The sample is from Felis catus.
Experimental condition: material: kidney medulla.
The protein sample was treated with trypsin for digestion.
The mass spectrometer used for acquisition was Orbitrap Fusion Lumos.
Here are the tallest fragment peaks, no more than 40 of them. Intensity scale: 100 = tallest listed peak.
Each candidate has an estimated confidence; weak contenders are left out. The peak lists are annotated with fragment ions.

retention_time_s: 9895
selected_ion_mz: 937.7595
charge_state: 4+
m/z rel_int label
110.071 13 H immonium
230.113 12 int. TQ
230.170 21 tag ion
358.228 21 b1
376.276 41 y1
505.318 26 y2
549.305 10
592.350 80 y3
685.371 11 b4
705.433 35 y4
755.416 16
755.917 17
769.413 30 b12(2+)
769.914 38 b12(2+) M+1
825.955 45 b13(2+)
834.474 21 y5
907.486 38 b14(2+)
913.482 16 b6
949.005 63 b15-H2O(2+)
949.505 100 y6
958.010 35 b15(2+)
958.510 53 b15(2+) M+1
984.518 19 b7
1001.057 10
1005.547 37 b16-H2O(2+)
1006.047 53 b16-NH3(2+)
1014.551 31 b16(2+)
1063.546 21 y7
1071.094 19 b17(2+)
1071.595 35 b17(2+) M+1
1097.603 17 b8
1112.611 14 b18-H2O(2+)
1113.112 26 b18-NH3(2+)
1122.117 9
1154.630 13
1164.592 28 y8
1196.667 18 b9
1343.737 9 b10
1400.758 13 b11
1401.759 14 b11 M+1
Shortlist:
1. [TMT6plex]-QPTELDALVFGHLYTILTTQLTNDELSEK[TMT6plex] (prob. 99%)
Molecular formula: C163[13C]8H273N37[15N]2O54
From protein: Metaxin 2 (MTX2, A0ABI7Z5X9)
Residues: 207-235
Species: Felis catus
Neutral mass: 3747.009 Da
Residues whose order the peaks leave open: P2-E4, L5-D6, T18-L21